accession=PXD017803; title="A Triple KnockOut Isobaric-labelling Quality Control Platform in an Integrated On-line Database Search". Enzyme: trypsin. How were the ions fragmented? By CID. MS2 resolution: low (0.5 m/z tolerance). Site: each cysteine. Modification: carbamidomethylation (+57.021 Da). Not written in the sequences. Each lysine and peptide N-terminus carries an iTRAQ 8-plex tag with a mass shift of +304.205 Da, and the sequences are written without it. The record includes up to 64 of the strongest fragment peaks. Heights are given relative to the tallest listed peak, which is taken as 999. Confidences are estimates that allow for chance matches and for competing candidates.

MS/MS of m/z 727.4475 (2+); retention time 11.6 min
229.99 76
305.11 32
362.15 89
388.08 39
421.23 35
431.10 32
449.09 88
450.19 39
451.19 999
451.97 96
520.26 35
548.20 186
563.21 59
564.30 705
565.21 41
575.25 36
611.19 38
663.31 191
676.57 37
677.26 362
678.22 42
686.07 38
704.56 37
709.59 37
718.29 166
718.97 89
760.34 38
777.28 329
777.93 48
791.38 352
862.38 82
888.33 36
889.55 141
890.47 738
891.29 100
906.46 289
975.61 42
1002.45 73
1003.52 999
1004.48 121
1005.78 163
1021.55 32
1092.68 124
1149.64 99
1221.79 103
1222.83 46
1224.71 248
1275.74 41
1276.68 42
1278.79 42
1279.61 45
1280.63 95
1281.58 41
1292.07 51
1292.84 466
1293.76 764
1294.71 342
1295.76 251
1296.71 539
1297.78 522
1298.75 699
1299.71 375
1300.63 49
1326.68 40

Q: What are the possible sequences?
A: GSVENVIK (confidence 99%)

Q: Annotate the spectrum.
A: y1+ at 451.19; b7+ at 1003.52; b6+ at 890.47; y2+ at 564.30; b4+ at 677.26; b5+ at 791.38; y4+ at 777.28; y5+ at 906.46; y3+ at 663.31; b3+ at 548.20; prec-H2O++ at 718.29; y7+ at 1092.68; b7+ isotope at 1004.48; b6+ isotope at 891.29; b1+ at 362.15; b2+ at 449.09; a6+ at 862.38; b4+ isotope at 678.22; y2+ isotope at 565.21; y4-NH3+ at 760.34; a3+ at 520.26; a2+ at 421.23; b2-H2O+ at 431.10